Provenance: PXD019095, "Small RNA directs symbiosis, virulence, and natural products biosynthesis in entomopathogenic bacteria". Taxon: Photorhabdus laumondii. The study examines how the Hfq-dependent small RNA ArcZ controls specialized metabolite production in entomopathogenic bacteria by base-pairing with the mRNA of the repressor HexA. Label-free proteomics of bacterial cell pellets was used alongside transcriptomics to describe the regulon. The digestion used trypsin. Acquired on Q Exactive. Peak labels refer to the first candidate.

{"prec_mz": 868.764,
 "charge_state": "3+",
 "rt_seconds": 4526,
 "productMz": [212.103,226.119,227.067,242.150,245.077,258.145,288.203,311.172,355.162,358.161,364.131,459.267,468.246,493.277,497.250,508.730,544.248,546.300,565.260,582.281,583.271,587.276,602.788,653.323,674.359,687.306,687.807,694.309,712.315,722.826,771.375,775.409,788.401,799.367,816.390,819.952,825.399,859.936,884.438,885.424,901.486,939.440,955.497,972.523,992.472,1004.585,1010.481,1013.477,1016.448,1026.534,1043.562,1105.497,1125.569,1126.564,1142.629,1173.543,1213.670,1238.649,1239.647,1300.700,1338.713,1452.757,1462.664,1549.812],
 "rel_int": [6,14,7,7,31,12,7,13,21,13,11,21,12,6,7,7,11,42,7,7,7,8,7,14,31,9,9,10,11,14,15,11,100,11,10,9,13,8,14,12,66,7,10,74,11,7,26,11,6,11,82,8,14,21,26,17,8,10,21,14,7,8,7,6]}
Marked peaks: 288.203 = y2, 459.267 = y4, 546.300 = y5, 674.359 = y6, 788.401 = y7, 901.486 = y8, 972.523 = y9, 1043.562 = y10, 1142.629 = y11, 1213.670 = y12, 1300.700 = y13, 245.077 = b2, 358.161 = b3, 583.271 = b5, 712.315 = b6, 825.399 = b7, 939.440 = b8, 1010.481 = b9, 1173.543 = b10, 1462.664 = b13, 771.375 = y7-NH3, 955.497 = y9-NH3, 1026.534 = y10-NH3, 227.067 = b2-H2O, 565.260 = b5-H2O, 694.309 = b6-H2O, 992.472 = b9-H2O, 226.119 = int(PQ), 242.150 = int(AVA), 258.145 = int(SAV), 355.162 = int(PQE), 468.246 = int(LPQE), 582.281 = int(PQELN), 653.323 = int(PQELNA)
Peptide candidates:
* EDLPQELNAYMSAVAALNQSGNLR | 99%
Mods: none; Chemical formula: C110H178N32O39S; Monoisotopic mass: 2603.2650 Da; Explained intensity: 71%; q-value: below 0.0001; Source protein: Ribosomal RNA large subunit methyltransferase J (rlmJ, A0A6L9JST6); Position in protein: 72-95; Observed mass: 2603.270 Da
Probably mixed in: WPNVLLQFEDFAQK [z=2] - 493.277 = y4, 497.250 = b4, 1125.569 = y9, 1238.649 = y10